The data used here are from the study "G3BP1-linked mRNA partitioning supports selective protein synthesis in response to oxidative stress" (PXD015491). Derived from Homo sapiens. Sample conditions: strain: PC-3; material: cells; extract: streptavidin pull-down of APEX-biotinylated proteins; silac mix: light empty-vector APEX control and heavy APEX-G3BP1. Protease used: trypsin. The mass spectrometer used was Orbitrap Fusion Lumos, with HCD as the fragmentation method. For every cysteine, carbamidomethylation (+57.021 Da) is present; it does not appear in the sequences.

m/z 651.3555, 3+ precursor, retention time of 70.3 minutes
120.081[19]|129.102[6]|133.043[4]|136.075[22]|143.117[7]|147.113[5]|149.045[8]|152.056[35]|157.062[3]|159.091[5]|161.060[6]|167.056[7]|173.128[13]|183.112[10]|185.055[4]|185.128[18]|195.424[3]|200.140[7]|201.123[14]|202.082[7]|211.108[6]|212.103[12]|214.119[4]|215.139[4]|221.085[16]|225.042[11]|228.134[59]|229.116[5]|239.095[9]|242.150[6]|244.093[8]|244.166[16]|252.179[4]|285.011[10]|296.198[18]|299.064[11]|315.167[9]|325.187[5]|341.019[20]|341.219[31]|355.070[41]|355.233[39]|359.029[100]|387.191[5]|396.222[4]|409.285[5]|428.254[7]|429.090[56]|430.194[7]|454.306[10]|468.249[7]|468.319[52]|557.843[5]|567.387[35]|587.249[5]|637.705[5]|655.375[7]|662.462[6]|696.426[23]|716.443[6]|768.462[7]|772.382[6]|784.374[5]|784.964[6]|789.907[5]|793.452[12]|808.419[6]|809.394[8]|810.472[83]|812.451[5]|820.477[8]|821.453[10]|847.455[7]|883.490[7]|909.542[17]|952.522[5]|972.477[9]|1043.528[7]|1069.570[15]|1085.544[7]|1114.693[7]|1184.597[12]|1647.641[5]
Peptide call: LNIISNLDCVNEVIGIR[Label:13C(6)15N(4)]
Confidence in the match: 0.99
Could also be: nothing close
Modifications: a heavy SILAC label on R17; Elemental formula: C77[13C]6H144N20[15N]4O27S; Theoretical neutral mass: 1951.0436 Da; Error: +0.5 ppm; Cleavages seen: 13 of 16; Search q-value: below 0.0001; Neutral mass: 1951.045 Da
Peak identities: [(133.043, "immonium C(cam)"), (185.128, "y1"), (200.140, "a2"), (211.108, "b2-NH3"), (228.134, "b2"), (315.167, "internal-ISN"), (341.219, "b3"), (355.233, "y3"), (428.254, "internal-NIIS"), (430.194, "internal-SNLD"), (454.306, "b4"), (468.319, "y4"), (567.387, "y5"), (655.375, "b6"), (696.426, "y6"), (768.462, "b7"), (793.452, "y7-NH3"), (810.472, "y7"), (883.490, "b8"), (909.542, "y8"), (1043.528, "b9"), (1069.570, "y9"), (1184.597, "y10")]